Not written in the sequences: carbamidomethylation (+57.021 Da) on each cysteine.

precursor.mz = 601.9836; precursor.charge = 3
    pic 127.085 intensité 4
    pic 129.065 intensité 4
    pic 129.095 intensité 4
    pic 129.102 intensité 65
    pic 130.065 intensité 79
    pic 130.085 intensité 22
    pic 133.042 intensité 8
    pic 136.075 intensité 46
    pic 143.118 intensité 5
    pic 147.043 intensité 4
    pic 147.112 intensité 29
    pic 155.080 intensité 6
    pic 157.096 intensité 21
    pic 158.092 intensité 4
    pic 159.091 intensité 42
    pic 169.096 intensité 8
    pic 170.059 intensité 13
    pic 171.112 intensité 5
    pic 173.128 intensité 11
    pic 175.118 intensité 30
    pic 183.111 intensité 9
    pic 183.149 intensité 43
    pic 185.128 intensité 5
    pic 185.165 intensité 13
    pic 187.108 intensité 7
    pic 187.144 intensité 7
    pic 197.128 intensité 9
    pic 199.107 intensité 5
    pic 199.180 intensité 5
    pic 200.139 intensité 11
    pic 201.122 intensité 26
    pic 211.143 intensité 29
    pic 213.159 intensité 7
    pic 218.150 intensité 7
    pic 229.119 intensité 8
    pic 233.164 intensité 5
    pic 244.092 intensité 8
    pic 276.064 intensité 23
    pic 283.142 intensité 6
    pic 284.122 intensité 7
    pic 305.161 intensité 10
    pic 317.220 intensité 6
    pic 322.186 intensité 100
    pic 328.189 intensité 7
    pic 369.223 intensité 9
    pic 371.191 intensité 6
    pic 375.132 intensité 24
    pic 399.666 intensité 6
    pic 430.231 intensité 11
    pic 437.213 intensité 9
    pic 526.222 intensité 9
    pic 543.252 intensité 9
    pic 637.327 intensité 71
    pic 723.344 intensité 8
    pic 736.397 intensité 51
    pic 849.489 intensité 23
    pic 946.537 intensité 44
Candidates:
1. GVLDVCDVPLVSIDFR [0.99]
Calculated mass: 1802.9237 Da | Explained intensity: 62% | Backbone bonds with an ion: 8 of 15 | Measured neutral mass: 1802.929 Da | Residues whose order the peaks leave open: G1-V2, L3-V8, S12-I13
Marked peaks: 322.186: y2 | 637.327: y5 | 129.102: a2 | 736.397: y6 | 946.537: y8 | 183.149: PL-28 internal | 175.118: y1 | 211.143: PL internal | 201.122: SI internal | 375.132: DVC internal | 276.064: CD internal | 849.489: y7 | 157.096: b2 | 185.165: VL-28 internal | 173.128: SI-28 internal | 305.161: y2-17 | 197.128: VP internal | 183.111: SI-18 internal | 437.213: y3 | 169.096: VS-18 internal | 229.119: LD internal | 133.042: imm. C(cam) | 187.108: VS internal | 213.159: VL internal | 158.092: y1-17

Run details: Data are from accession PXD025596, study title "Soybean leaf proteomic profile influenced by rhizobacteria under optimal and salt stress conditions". Origin (species): Glycine max. Soybean seeds were inoculated with the rhizobacteria Rhizobium sp. SL42, Hydrogenophaga sp. SL48, or both, with or without Bradyrhizobium japonicum, and grown under optimal or 150 mM NaCl conditions. Leaf proteomes were compared between inoculated and control plants to study growth promotion and salt stress responses. The digesting enzyme was trypsin. MS used: Q Exactive HF.